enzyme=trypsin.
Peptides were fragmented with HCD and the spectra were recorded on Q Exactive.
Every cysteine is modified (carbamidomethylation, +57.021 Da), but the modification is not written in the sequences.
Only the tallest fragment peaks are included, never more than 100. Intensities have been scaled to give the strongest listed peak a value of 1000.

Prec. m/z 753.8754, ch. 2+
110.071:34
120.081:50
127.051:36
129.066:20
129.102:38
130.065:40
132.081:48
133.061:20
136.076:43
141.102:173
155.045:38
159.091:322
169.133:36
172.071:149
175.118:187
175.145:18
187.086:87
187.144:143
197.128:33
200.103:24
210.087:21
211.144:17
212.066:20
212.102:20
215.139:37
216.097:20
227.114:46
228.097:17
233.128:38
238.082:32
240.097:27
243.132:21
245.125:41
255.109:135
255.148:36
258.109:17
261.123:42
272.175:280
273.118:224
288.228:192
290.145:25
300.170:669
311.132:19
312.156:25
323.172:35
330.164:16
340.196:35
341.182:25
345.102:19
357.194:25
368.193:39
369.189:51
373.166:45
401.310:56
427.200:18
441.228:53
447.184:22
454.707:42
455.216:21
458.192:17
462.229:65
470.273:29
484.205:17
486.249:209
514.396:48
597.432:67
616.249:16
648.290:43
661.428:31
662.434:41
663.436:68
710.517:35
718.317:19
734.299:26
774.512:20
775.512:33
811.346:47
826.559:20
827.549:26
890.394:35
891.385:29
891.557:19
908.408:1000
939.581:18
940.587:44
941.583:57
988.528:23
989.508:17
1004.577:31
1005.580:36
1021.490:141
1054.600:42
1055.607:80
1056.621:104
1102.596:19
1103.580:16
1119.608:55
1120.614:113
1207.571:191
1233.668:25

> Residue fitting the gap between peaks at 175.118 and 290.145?
They sit 115.027 apart, and that matches aspartate (D) (residue mass 115.027).

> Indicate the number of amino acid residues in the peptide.
The peptide is 12 residues long.

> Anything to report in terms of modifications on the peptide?
No, there is none to report.

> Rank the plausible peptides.
LWWIPYGETADR (prob. 99%)

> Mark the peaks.
136.076,Y immonium
159.091,W immonium
175.118,y1
211.144,IP internal
233.128,PY-CO internal
261.123,PY internal
272.175,a2
273.118,y2-NH3
290.145,y2
300.170,b2
373.166,WW internal
447.184,PYGE internal
454.707,y8(2+)
462.229,y4
486.249,b3
648.290,y6
890.394,y8-H2O
891.385,y8-NH3
908.408,y8
1021.490,y9
1207.571,y10

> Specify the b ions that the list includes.
b2 and b3.

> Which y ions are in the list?
y1, y2, y4, y6, y8, y9 and y10.

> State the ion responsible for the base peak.
The peak at m/z 908.408 belongs to y8, i.e. the last 8 residues (PYGETADR), charge 1+.